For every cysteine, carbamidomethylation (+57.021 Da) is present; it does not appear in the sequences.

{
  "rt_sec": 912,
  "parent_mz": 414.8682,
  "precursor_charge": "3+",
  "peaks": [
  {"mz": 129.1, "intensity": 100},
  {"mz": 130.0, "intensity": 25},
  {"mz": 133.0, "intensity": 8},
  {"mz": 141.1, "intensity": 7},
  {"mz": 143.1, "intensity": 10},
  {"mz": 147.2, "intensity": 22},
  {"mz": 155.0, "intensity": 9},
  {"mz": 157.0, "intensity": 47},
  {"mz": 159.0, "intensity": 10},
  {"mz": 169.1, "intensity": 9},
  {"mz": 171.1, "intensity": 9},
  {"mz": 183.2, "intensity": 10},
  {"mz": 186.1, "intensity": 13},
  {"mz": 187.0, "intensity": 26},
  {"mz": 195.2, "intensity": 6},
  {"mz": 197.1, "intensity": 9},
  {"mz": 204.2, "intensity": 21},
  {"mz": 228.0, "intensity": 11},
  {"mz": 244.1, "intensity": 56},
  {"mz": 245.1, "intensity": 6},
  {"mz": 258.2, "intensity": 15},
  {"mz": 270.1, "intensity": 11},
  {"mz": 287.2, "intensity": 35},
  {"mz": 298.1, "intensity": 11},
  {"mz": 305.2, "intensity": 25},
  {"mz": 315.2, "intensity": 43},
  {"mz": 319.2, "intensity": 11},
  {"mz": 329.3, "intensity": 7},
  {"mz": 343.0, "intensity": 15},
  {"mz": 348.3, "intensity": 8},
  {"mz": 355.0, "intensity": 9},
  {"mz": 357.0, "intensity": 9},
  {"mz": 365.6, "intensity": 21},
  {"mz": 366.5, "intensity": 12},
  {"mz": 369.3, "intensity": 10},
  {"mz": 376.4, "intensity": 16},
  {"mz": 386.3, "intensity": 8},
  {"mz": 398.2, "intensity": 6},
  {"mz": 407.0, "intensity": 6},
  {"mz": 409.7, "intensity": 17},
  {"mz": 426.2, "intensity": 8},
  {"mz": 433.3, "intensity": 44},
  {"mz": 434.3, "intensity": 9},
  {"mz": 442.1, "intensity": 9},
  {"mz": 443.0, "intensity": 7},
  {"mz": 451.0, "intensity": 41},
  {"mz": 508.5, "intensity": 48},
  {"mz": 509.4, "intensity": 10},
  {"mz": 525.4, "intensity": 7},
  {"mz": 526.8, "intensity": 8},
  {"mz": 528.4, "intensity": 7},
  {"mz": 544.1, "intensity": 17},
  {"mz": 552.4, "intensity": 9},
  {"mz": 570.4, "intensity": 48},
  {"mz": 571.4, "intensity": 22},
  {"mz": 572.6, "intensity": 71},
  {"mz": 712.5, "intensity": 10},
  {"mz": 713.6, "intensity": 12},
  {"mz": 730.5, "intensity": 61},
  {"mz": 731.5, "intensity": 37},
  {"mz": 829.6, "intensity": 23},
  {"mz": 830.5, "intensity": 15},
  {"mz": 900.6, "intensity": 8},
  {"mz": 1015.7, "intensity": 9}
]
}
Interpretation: VGADAVCHGATGK (firm)
Theoretical neutral mass: 1241.5823 Da | Explained intensity: 62% | Bonds covered: 12 of 12 | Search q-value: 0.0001 | Source protein: Argininosuccinate synthase (argG, A0A1S1P3R3) | Protein positions: 118-130 | Observed mass: 1241.583 Da
Fragment assignments: 147.2 y1+ +K; 204.2 y2+ +G; 305.2 y3+ +T; 376.4 y4+ +A; 433.3 y5+ +G; 570.4 y6+ +H; 730.5 y7+ +C; 365.6 y7++; 244.1 y7+++; 829.6 y8+ +V; 900.6 y9+ +A; 451.0 y9++; 1015.7 y10+ +D; 508.5 y10++; 544.1 y11++ +A; 572.6 y12++ +G; 157.0 b2+ +VG; 186.1 y2-H2O+; 386.3 a5+; 129.1 a2+ or y1-H2O+; 571.4 y6+ 13C; 731.5 y7+ 13C; 830.5 y8+ 13C

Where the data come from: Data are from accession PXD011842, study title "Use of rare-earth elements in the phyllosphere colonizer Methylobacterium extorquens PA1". Sample source (organism): Methylorubrum extorquens PA1. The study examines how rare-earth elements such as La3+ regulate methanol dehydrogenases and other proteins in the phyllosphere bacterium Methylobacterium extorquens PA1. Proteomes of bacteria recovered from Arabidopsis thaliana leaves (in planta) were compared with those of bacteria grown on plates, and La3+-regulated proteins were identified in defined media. Sample details: strain: PA1; material: bacterial cells. Enzyme used for proteolysis: trypsin. The instrument in this experiment was Orbitrap Fusion; ions were fragmented by HCD. MS2 resolution: low (0.5 m/z tolerance).